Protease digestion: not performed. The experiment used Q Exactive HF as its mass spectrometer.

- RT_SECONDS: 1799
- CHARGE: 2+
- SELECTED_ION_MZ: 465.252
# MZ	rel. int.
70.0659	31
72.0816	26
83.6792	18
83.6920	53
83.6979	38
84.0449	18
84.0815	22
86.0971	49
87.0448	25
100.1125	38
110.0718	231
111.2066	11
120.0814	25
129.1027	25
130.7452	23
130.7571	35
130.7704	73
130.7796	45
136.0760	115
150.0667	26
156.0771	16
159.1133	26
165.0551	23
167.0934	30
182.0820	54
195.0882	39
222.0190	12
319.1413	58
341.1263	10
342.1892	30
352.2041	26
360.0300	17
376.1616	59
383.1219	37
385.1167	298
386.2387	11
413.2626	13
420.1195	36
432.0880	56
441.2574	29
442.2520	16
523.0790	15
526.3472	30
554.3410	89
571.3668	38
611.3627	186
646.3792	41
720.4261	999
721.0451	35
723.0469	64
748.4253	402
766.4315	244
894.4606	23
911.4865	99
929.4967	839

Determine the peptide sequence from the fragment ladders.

The precursor ion at m/z 465.252 carries charge 2+, so its neutral mass is 928.489 Da.

Reading from the C-terminal end, the y series starts at water plus a proton (19.018):
y1 182.0820: +163.0642 = Y
y2 319.1413: +137.0593 = H
y3 376.1616: +57.0203 = G
MH+ - last y ion: 553.34 = a gap, left open

b ions read from the N-terminal end; the starting point is a proton (1.007):
b 342.1892: +341.1819 = a gap, left open
b 441.2574: +99.0682 = V
b 554.3410: +113.0836 = L/I
b 611.3627: +57.0217 = G
b 748.4253: +137.0626 = H
Gap from the last b ion to MH+ - H2O: 163.06 = Y

So far the sequence reads [341.1819]VLGHY, with masses in place of the unread parts. L stands for leucine or isoleucine, which have the same mass.

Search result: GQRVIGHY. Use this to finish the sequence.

- GQR: calculated 341.181, observed 341.1819
Total: 928.488 Da calculated, 928.489 Da from the precursor.

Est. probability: 0.99
Ions assigned:
72.0816,Imm-V
84.0449,Imm-Q-NH3
86.0971,Imm-L/I
110.0718,Imm-H
136.0760,Imm-Y
182.0820,y1
319.1413,y2
342.1892,b3
376.1616,y3
413.2626,a4
441.2574,b4
526.3472,a5
554.3410,b5
611.3627,b6
720.4261,a7
748.4253,b7
929.4967,prec